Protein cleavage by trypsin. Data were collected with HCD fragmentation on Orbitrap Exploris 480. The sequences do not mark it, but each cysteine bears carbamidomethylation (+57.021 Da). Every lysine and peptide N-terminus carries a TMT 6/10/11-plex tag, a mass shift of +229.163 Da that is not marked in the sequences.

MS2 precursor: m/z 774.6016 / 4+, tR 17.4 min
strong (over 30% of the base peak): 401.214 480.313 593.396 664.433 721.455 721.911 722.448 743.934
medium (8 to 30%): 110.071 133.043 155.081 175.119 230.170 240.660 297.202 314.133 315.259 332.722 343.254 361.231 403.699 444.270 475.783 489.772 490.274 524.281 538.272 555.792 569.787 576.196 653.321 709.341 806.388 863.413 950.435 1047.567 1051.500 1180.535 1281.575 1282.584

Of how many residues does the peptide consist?
It contains 26 residues.

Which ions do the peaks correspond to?
imm. H at 110.071, imm. C(cam) at 133.043, internal-GP at 155.081, y1 at 175.119, intact tag at 230.170, b2²⁺ at 240.660, b3²⁺ at 297.202, internal-PSE at 314.133, a1 at 315.259, b4²⁺ at 332.722, b1 at 343.254, b5²⁺ at 361.231, y3 at 401.214, y7²⁺ at 403.699, b2 at 480.313, b7²⁺ at 489.772, b7²⁺ iso1 at 490.274, y4 at 538.272, b8²⁺ at 569.787, internal-PSEM(+15.99)D at 576.196, b3 at 593.396, b4 at 664.433, y6 at 709.341, b5 at 721.455, y7 at 806.388, y8 at 863.413, y9 at 950.435, y10 at 1051.500, y11 at 1180.535, y12 at 1281.575, y12 iso1 at 1282.584

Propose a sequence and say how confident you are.
LHLAGPCCPSEM(+15.99)DTTETSGPGNHPER, 99%

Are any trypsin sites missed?
No, none.

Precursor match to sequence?
Theoretical m/z = 774.6009, thus error = +0.9 ppm.

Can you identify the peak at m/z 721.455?
Identity of m/z 721.455: b5 - the first 5 residues (LHLAG), charge 1+.

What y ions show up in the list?
y1, y3, y4, y6, y7, y8, y9, y10, y11 and y12.